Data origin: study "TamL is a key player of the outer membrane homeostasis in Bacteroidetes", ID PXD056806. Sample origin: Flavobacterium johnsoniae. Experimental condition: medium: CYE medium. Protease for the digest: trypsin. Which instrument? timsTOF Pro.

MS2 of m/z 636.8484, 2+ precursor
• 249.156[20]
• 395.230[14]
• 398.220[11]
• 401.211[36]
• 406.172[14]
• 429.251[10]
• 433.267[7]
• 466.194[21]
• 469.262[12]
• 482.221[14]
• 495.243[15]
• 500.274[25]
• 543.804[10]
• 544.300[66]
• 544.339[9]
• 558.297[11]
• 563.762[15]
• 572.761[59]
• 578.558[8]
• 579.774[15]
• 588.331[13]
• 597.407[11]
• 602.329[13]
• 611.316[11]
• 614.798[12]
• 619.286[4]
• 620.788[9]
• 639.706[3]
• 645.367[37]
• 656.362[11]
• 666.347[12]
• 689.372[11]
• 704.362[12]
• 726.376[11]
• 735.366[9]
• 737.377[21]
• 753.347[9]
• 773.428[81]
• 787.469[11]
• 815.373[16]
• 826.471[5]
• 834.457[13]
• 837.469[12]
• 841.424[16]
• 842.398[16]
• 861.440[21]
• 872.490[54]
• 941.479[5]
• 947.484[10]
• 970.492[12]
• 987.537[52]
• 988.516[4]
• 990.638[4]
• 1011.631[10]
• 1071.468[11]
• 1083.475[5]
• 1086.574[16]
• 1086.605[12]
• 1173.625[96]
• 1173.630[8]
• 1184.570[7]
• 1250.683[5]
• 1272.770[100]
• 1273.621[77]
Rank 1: VSVDVQTIFHK
Probability correct: 99%
Competing matches: n/a
Mods: none | Elemental formula: C58H93N15O17 | Calculated monoisotopic mass: 1271.6874 Da | Precursor error: -4.0 ppm | Bonds covered: 6 of 10
Fragment assignments: 645.367 (y5); 773.428 (y6); 872.490 (y7); 987.537 (y8); 1086.605 (y9); 543.804 (y9^2+); 1173.625 (y10); 500.274 (b5); 970.492 (y8-NH3); 398.220 (IFH internal)